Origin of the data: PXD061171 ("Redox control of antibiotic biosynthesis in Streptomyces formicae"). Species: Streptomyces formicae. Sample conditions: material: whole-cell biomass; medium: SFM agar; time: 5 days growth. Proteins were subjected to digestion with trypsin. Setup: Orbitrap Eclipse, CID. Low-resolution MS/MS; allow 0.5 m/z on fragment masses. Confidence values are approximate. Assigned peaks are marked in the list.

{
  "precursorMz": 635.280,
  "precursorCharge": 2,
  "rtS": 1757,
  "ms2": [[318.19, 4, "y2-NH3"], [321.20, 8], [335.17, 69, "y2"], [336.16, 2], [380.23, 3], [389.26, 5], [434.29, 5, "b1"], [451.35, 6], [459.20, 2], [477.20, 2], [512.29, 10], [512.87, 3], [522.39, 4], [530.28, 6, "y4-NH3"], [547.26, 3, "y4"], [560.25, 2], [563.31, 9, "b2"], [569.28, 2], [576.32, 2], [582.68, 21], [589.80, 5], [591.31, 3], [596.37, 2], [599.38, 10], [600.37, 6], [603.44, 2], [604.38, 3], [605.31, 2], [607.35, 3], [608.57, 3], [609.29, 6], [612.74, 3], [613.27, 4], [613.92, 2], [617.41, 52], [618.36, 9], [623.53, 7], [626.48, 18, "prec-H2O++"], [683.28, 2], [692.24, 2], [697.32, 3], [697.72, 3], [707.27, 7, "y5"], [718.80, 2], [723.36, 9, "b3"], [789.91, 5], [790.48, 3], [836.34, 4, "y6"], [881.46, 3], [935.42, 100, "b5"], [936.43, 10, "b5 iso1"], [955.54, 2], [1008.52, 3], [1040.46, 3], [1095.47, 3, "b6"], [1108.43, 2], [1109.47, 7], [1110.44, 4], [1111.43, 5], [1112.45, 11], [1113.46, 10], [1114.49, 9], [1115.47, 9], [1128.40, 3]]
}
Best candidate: [+304.2071]-EEC[+57.0215]PDC[+57.0215]R
Certainty: very strong, 99%
Mods: a TMTpro tag on the N-terminus, carbamidomethylation on C3 and carbamidomethylation on C6
Molecular formula: C43[13C]7H81N13[15N]2O19S2
Calculated monoisotopic mass: 1268.5450 Da
Explained intensity: 46%
Source protein: Putative two-component system response regulator (KY5_2370, A0A291Q762)
Protein positions: 73-79